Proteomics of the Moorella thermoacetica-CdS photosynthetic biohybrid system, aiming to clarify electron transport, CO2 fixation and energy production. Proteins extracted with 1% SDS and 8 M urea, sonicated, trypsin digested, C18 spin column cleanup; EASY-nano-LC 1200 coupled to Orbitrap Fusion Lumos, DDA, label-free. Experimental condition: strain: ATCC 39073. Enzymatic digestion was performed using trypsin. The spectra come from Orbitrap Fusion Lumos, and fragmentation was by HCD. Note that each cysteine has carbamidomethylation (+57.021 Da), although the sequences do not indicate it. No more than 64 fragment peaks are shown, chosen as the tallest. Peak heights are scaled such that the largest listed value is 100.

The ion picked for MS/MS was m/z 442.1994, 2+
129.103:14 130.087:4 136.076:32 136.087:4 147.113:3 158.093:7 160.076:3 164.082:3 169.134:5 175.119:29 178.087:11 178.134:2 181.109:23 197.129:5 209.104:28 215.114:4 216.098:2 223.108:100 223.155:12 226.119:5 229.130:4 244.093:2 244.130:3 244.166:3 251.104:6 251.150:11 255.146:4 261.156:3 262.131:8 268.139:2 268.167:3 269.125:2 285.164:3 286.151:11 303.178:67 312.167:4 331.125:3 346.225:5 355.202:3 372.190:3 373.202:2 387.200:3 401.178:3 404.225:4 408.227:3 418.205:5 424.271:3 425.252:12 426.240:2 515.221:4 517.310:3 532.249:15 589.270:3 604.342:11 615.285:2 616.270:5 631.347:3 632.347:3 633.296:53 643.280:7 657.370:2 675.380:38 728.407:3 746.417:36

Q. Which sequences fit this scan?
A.
1. SYTNDQR [near certain]

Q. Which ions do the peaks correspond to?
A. 175.119 [y1], 303.178 [y2], 418.205 [y3], 532.249 [y4], 633.296 [y5], 251.104 [b2], 158.093 [y1-NH3], 286.151 [y2-NH3], 401.178 [y3-NH3], 515.221 [y4-NH3], 615.285 [y5-H2O], 616.270 [y5-NH3], 223.108 [a2], 216.098 [int TN], 244.093 [int DQ], 331.125 [int TND], 136.076 [Y immonium]

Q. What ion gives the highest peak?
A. The ion a2 accounts for m/z 223.108: the first 2 residues (SY), charge 1+, minus CO.

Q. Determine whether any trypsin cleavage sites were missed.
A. No missed cleavages.